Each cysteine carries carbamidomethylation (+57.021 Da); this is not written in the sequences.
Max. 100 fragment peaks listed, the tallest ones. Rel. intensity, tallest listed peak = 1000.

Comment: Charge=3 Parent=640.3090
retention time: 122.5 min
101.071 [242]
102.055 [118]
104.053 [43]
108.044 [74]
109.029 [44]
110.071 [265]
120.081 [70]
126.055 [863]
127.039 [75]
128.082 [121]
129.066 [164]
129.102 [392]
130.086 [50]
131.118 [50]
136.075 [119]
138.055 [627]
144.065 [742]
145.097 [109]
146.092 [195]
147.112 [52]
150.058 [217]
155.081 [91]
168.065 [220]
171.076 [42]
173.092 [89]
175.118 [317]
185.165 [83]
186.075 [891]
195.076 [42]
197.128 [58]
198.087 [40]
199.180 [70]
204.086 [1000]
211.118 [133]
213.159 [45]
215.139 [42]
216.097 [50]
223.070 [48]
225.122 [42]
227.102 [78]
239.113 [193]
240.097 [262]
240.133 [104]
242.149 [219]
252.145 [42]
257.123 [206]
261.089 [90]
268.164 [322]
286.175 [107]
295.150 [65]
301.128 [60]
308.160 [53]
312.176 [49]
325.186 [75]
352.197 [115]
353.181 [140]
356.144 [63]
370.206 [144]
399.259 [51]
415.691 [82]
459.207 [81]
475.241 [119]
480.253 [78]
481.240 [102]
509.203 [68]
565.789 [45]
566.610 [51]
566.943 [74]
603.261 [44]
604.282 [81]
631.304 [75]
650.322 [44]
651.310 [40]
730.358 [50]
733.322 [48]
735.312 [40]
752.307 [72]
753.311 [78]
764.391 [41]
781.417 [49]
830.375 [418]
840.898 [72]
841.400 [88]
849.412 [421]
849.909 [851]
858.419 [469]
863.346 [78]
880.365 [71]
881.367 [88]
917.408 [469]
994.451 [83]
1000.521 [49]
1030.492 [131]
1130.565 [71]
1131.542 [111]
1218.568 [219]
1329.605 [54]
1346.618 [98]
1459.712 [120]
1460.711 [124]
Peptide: QQLQSTISPEEYHR with O-linked sugar of composition HexNAc1 (+203.079 Da); the site is not settled
Posterior probability: 90%
Neutral mass: 1917.905 Da
Annotated peaks: 101.071: a1, 102.055: imm(E), 110.071: imm(H), 136.075: imm(Y), 138.055: ox HexNAc fragment, 144.065: ox HexNAc fragment, 168.065: ox HexNAc-2H2O, 175.118: y1, 186.075: ox HexNAc-H2O, 197.128: internal-TI-H2O, 198.087: internal-QS-H2O, 204.086: ox HexNAc, 215.139: internal-TI, 216.097: internal-QS, 227.102: internal-PE, 239.113: b2-H2O, 240.097: b2-NH3, 242.149: internal-QL, 257.123: b2, 295.150: y2-NH3, 301.128: internal-YH, 312.176: y2, 352.197: b3-H2O, 353.181: b3-NH3, 356.144: internal-PEE, 370.206: b3, 415.691: y6^2, 459.207: y7^2, 475.241: y3, 480.253: b4-H2O, 481.240: b4-NH3, 604.282: y4, 730.358: y12^2, 733.322: y5, 781.417: b7-H2O, 830.375: y6, 858.419: Y0^2, 917.408: y7, 1030.492: y8, 1131.542: y9, 1218.568: y10, 1329.605: y11-NH3, 1346.618: y11, 1459.712: y12, 1460.711: y12 M+1

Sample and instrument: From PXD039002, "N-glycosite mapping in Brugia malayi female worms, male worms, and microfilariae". The sample is from Brugia malayi. Recorded for this sample: material: whole worms; time: adult male; treatment: PNGase F deglycosylation in 18O water; extract: total tryptic peptides (no enrichment). The digest was prepared with trypsin. Note that the instrument was Q Exactive.